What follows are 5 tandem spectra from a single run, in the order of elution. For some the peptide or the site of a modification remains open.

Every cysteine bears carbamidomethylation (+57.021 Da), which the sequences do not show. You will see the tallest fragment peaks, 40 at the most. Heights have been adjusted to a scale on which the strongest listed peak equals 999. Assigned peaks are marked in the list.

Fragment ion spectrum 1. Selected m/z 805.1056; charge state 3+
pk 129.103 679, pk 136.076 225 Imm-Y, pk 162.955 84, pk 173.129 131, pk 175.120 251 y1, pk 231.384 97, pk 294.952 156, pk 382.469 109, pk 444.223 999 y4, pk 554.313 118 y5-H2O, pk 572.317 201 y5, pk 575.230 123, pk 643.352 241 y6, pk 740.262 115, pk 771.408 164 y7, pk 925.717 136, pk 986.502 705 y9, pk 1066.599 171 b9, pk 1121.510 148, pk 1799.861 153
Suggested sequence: KQQQLNNLVYVVTNQAKPGDR
How sure: 90%
Monoisotopic mass: 2412.2874 Da; Explained intensity: 61%

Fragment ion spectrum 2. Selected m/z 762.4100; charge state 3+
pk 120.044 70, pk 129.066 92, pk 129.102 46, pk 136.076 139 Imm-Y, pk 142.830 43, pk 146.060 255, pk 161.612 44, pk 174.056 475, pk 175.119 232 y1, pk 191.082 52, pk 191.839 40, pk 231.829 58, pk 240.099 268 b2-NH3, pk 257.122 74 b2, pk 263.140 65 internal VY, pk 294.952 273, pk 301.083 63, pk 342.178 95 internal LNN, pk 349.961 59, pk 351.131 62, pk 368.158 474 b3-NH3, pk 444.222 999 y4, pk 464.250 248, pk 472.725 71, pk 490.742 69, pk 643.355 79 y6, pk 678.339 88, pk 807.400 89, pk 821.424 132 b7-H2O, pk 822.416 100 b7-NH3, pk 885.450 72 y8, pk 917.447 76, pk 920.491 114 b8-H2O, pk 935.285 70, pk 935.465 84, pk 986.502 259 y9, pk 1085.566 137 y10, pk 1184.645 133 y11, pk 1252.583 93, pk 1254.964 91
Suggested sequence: QQQLNNLVYVVTNQAKPGDR
How sure: 90%
Monoisotopic mass: 2284.1924 Da; Explained intensity: 56%

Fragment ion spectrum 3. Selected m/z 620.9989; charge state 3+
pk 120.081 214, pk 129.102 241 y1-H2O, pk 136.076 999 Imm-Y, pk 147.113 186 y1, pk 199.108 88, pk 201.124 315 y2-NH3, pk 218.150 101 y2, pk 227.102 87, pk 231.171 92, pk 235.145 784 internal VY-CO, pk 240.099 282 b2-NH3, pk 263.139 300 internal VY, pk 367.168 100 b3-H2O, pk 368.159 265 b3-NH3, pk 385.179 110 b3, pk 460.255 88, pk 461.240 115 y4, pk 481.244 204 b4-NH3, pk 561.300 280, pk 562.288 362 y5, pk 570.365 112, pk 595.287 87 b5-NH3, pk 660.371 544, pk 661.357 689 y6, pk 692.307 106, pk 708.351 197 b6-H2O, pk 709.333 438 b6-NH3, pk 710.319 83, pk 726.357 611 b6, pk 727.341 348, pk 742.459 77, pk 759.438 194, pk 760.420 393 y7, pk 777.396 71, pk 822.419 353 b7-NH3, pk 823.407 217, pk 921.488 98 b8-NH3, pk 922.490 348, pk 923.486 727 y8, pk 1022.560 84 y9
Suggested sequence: QQQLNNLVYVVTN[Deamidated]QAK
How sure: 50%
Runners-up: QQQLNNLVYVVTNQ[Deamidated]AK, 35%; QQQLNN[Deamidated]LVYVVTNQAK, 5%
Localization is not certain.

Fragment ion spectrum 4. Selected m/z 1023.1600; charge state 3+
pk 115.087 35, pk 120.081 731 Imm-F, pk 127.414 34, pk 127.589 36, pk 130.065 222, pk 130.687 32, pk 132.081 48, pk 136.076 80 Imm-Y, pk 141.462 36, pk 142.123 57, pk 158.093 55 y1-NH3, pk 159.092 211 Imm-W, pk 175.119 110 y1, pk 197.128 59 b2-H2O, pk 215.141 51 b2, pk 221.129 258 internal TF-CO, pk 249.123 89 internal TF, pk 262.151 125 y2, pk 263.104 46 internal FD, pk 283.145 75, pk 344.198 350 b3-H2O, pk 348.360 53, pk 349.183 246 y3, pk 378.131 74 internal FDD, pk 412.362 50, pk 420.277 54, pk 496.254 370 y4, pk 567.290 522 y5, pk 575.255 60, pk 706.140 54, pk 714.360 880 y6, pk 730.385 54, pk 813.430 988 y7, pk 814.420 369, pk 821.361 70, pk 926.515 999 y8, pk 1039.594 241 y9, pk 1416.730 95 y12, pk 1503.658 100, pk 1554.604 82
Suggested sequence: LTFYPPHQDYTWTFDDIIVFAFSSR selected as M+1
How sure: 60%
Runners-up: LTFYPPHQ[Deamidated]DYTWTFDDIIVFAFSSR, 30%
Deamidation and a 13C precursor both add about 1 Da.

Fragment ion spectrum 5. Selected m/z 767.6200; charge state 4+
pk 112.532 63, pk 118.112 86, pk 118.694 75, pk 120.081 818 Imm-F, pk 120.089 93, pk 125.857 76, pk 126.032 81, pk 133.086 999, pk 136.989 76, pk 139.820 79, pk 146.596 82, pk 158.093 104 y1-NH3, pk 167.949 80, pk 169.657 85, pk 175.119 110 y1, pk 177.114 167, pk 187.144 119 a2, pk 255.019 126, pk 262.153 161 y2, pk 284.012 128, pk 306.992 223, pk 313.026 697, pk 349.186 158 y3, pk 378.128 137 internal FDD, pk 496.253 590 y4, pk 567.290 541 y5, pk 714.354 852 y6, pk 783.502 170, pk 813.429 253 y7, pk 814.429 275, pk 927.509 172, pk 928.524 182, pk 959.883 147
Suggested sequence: LTFYPPHQ[Deamidated]DYTWTFDDIIVFAFSSR
How sure: 85%
Monoisotopic mass: 3066.4440 Da; Explained intensity: 48%

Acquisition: Species of origin: Homo sapiens. The digestion used trypsin. How were the ions fragmented? By HCD.